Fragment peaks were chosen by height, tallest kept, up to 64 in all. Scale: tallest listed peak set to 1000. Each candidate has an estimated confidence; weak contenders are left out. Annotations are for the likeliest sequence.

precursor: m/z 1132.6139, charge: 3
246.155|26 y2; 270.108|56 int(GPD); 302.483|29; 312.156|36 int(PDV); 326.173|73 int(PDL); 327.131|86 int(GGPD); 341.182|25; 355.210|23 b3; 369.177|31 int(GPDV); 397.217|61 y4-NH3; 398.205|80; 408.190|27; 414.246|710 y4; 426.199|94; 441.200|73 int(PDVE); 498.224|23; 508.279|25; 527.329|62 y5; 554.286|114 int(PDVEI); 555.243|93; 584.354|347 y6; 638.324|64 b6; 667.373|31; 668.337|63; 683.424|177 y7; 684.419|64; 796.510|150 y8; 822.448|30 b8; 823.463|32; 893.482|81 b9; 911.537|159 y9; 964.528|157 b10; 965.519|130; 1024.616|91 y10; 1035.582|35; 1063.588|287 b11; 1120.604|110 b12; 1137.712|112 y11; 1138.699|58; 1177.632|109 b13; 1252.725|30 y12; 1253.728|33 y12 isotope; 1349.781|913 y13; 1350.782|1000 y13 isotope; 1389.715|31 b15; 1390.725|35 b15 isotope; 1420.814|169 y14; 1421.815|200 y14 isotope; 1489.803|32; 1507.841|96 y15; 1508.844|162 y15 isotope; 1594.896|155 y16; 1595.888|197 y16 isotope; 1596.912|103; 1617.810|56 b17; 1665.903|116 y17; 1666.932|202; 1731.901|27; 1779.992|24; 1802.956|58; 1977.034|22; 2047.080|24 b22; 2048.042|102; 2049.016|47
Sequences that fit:
* TPRPADLAAAVGGPDVEIASSAPDLLDIVGLPAAR, firm
Molecular formula: C149H247N41O49 | Calculated monoisotopic mass: 3394.8096 Da | Matched intensity: 82% | Bonds covered: 25 of 34 | Measured neutral mass: 3394.820 Da | Order not fixed by the main ion series: T1-R3, P4-D6, L7-A8, P14-D15, V16-E17, P32-A33, A34-R35

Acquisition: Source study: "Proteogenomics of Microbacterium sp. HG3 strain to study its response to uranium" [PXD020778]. Sample origin: Microbacterium sp. Sample conditions: strain: HG3. Proteins were proteolysed with trypsin. Measured on Q Exactive HF.